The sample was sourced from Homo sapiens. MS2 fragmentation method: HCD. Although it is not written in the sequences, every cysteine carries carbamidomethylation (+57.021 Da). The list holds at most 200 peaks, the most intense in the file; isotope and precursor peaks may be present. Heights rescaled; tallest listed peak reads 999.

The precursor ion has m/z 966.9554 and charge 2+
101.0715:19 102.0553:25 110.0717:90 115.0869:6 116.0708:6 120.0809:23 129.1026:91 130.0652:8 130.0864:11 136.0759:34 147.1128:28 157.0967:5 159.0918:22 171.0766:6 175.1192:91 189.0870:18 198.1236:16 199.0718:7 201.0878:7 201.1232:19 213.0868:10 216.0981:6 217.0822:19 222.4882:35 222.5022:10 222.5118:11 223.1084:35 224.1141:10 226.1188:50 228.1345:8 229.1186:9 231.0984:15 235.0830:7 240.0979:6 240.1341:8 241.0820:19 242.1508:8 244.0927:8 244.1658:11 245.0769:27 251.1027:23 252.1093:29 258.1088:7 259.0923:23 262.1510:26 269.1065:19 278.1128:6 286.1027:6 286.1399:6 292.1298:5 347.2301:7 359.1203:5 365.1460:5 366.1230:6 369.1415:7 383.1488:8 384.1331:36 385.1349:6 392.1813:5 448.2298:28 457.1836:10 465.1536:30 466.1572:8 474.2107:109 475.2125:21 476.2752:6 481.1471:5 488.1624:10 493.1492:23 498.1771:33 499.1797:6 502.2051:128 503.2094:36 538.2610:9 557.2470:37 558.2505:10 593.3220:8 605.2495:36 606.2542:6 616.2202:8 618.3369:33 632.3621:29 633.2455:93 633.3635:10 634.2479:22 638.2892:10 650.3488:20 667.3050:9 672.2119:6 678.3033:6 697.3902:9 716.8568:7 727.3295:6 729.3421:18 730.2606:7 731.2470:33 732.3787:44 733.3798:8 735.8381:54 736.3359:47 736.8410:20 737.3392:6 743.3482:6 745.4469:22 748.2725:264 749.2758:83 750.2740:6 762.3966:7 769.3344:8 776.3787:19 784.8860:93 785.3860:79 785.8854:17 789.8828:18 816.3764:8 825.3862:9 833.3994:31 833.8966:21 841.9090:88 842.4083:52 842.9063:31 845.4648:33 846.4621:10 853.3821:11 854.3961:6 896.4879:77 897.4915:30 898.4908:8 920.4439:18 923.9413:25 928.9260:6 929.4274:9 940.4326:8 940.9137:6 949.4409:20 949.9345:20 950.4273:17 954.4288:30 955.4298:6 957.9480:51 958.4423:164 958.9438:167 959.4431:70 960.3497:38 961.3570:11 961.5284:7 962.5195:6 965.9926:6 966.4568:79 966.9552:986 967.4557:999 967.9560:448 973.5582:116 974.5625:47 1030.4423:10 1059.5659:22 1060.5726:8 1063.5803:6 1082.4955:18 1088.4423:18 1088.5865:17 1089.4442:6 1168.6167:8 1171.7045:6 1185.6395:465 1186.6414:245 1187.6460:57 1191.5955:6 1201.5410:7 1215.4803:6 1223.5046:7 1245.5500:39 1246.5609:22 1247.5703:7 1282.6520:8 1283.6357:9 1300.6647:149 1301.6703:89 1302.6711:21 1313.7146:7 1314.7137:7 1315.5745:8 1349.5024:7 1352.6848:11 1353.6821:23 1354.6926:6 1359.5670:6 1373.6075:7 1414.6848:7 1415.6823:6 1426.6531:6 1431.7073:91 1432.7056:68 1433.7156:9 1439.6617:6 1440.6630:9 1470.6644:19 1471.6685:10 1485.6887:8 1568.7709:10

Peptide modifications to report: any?
The answer is no.

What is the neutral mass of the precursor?
(m/z − 1.00728) × 2 = 1931.896 Da.

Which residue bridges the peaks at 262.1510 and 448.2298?
Delta = 186.0788; match: tryptophan (W) (residue mass 186.0793).

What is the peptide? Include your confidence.
SYNHMDPDKLNGLWSR (near certain)

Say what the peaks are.
110.0717 imm. H, 136.0759 imm. Y, 159.0918 imm. W, 175.1192 y1+, 213.0868 internal DP, 223.1084 a2+, 224.1141 internal NH-CO, 228.1345 internal LN, 251.1027 b2+, 252.1093 internal NH, 262.1510 y2+, 269.1065 internal HM, 278.1128 internal YN, 365.1460 b3+, 383.1488 internal NHM, 384.1331 internal HMD, 385.1349 internal HMD 13C, 448.2298 y3+, 474.2107 a4+, 475.2125 a4+ 13C, 498.1771 internal NHMD, 499.1797 internal NHMD 13C, 502.2051 b4+, 503.2094 b4+ 13C, 593.3220 y10++, 605.2495 a5+, 606.2542 a5+ 13C, 616.2202 b5-NH3+, 618.3369 y5+, 633.2455 b5+, 634.2479 b5+ 13C, 730.2606 b6-H2O+, 731.2470 b6-NH3+, 732.3787 y6+, 733.3798 y6+ 13C, 743.3482 b13++, 748.2725 b6+, 749.2758 b6+ 13C, 750.2740 b6+ 13C2, 776.3787 y13-NH3++, 784.8860 y13++, 785.3860 y13++ 13C, 785.8854 y13++ 13C2, 833.3994 y14-NH3++, 833.8966 y14-NH3++ 13C, 841.9090 y14++, 842.4083 y14++ 13C, 842.9063 y14++ 13C2, 845.4648 y7+, 846.4621 y7+ 13C, 957.9480 prec-H2O++, 958.4423 prec-NH3++, 958.9438 prec-NH3++ 13C, 959.4431 prec-NH3++ 13C2, 960.3497 b8+, 961.3570 b8+ 13C, 966.9552 prec++, 967.4557 prec++ 13C, 967.9560 prec++ 13C2, 973.5582 y8+, 974.5625 y8+ 13C, 1088.4423 b9+, 1088.5865 y9+, 1089.4442 b9+ 13C, 1168.6167 y10-NH3+, 1185.6395 y10+, 1186.6414 y10+ 13C, 1187.6460 y10+ 13C2, 1201.5410 b10+, 1282.6520 y11-H2O+, 1283.6357 y11-NH3+, 1300.6647 y11+, 1301.6703 y11+ 13C, 1302.6711 y11+ 13C2, 1315.5745 b11+, 1414.6848 y12-NH3+, 1415.6823 y12-NH3+ 13C, 1431.7073 y12+, 1432.7056 y12+ 13C, 1433.7156 y12+ 13C2, 1485.6887 b13+, 1568.7709 y13+
Another precursor seems to contribute: DENEKIWDEDEESTDTSEIGVETVK (3+, m/z 966.43): 147.1128 y1+, 245.0769 b2+, 347.2301 y3+, 359.1203 b3+, 476.2752 y4+, 488.1624 b4+, 632.3621 y6+, 729.3421 b6+, 745.4469 y7+, 1030.4423 b8+